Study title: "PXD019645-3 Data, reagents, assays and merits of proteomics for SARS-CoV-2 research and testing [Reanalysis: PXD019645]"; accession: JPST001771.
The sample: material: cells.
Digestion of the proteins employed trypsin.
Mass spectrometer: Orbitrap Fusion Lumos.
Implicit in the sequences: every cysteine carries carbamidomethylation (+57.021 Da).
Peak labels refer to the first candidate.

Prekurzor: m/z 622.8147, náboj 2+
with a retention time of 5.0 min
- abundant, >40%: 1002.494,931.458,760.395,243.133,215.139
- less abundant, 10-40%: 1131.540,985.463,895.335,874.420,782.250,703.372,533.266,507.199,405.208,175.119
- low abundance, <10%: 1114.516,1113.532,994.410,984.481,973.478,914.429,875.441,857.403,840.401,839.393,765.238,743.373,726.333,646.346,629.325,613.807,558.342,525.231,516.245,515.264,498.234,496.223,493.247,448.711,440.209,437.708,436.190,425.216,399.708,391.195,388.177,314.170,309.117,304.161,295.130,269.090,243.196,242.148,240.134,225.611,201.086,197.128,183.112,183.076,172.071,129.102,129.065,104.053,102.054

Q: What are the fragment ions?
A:
175.119: y(1)
304.161: y(2)
405.208: y(3)
533.266: y(4)
646.346: y(5)
703.372: y(6)
760.395: y(7)
931.458: y(9)
1002.494: y(10)
1131.540: y(11)
243.133: b(2)
314.170: b(3)
516.245: y(4)-NH3
629.325: y(5)-NH3
743.373: y(7)-NH3
857.403: y(8)-NH3
914.429: y(9)-NH3
984.481: y(10)-H2O
985.463: y(10)-NH3
1113.532: y(11)-H2O
1114.516: y(11)-NH3
525.231: b(6)-NH3
215.139: a(2)
613.807: parent-H2O++
129.065: int(AG)
172.071: int(GN)
183.076: int(EA-H2O)
201.086: int(EA)
242.148: int(LQ)
102.054: immonium E

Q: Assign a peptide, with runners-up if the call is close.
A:
#1 LEAGNGGLQTER	99%
Another precursor seems to contribute: KKGDAENMVLCDGCDR (3+), giving y(4) 507.199, y(6) 782.250, y(7) 895.335, b(9) 973.478, y(8) 994.410